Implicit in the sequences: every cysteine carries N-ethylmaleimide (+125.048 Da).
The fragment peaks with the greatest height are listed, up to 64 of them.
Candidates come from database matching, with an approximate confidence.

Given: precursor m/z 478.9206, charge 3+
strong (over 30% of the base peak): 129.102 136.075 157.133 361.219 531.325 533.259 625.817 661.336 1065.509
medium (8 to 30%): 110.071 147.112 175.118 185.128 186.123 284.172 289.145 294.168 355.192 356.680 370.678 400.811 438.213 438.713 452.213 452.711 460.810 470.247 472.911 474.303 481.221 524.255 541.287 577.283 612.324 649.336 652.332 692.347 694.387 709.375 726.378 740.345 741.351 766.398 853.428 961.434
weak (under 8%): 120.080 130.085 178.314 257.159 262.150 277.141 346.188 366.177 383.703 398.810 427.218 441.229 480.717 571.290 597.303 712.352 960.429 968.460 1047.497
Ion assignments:
- y1, 147.112
- y2, 284.172
- y3, 470.247
- y4, 541.287
- y5, 612.324
- y6, 709.375
- y6^2, 355.192
- y7, 766.398
- y7^2, 383.703
- y8, 853.428
- y8^2, 427.218
- y9, 968.460
- y10, 1065.509
- y10^2, 533.259
- y11^2, 597.303
- y12^2, 625.817
- y13^2, 661.336
- y13^3, 441.229
- b2, 185.128
- b8, 726.378
- y1-H2O, 129.102
- y1-NH3, 130.085
- y4-NH3, 524.255
- y6-NH3, 692.347
- y10-H2O, 1047.497
- b7-NH3, 652.332
- a2, 157.133
- p-H2O^3, 472.911
- internal GK, 186.123
- internal AGK, 257.159
- Imm-H, 110.071
Putative peptide: LAGKPDSGPAAWHK (99%)
Modifications: none | Precursor error: -1.1 ppm | Bond coverage: 13 of 13 | Neutral mass: 1433.740 Da

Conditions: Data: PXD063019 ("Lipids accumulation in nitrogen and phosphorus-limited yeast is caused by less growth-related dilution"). Species in the dataset: Yarrowia lipolytica and Rhodotorula toruloides. Experimental condition: strain: IFO0880; material: cells; method: label-free data-dependent acquisition, Orbitrap Fusion Lumos. Digestion was done with trypsin. MS2 fragmentation method: HCD.